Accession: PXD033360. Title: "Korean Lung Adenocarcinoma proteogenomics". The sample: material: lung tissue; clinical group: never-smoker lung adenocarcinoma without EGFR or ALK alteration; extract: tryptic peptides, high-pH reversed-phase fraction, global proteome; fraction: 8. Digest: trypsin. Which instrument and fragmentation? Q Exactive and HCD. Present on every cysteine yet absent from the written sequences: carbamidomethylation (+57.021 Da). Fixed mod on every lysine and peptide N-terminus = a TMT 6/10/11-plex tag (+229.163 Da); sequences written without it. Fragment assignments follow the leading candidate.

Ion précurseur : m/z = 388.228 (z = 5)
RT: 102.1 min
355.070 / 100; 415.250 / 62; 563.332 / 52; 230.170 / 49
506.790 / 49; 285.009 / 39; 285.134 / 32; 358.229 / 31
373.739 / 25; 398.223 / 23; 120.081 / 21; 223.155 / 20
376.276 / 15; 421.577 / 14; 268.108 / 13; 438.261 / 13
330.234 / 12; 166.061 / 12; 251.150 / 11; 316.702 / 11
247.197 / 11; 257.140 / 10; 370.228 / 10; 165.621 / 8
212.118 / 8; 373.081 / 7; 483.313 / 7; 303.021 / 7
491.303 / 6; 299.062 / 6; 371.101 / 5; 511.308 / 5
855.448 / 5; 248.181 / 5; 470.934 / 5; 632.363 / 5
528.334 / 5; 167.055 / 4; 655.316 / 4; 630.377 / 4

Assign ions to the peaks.
y1 (376.276), y2 (491.303), y4^2 (373.739), y5^2 (438.261), y6^2 (506.790), y7^2 (563.332), y8^3 (421.577), b1 (358.229), b2 (415.250), b3 (528.334), y3-NH3 (630.377), b2-NH3 (398.223), b3-NH3 (511.308), a1 (330.234), int HI-CO (223.155), int HI (251.150), int FH-CO (257.140), int FH (285.134), F immonium (120.081), tag ion (230.170)

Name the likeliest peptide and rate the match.
QGIFHIHEVRDK (0.99)

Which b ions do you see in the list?
b1, b2 and b3.

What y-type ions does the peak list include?
y1, y2, y4, y5, y6, y7 and y8.

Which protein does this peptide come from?
Acyl-coenzyme A thioesterase 9, mitochondrial (ACOT9, Q9Y305), residues 32 to 43.